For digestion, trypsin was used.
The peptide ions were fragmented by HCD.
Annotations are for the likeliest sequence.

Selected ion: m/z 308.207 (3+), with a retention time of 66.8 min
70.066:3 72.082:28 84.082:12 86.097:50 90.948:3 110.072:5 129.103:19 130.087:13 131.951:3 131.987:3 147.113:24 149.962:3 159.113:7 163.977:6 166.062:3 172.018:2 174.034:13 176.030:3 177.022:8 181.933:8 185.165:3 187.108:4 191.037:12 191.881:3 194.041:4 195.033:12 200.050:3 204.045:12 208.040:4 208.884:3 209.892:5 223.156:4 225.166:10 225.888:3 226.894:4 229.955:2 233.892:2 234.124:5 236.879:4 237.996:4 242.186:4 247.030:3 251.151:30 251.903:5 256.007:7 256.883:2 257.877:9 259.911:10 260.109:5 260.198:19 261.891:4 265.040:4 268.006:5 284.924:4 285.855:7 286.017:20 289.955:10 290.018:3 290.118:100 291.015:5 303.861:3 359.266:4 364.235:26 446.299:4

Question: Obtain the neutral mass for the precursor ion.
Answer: Evaluating 3 × (m/z − 1.00728) gives 921.599 Da.

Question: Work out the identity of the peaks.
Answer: {"147.11": "y(1)", "260.20": "y(2)", "359.27": "y(3)", "446.30": "y(4)", "251.15": "b(2)", "364.24": "b(3)", "129.10": "y(1)-H2O", "130.09": "y(1)-NH3", "242.19": "y(2)-H2O", "223.16": "a(2)", "72.08": "imm V", "84.08": "imm K-NH3", "86.10": "imm L/I", "110.07": "imm H"}

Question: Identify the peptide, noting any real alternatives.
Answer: LHLLSVLK
ID confidence: confident, 99%

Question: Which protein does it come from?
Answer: Symplekin (SYMPK, Q92797), residues 303 to 310.

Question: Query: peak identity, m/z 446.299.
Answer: m/z 446.299 is due to y(4), that is, the last 4 residues (SVLK), charge 1+.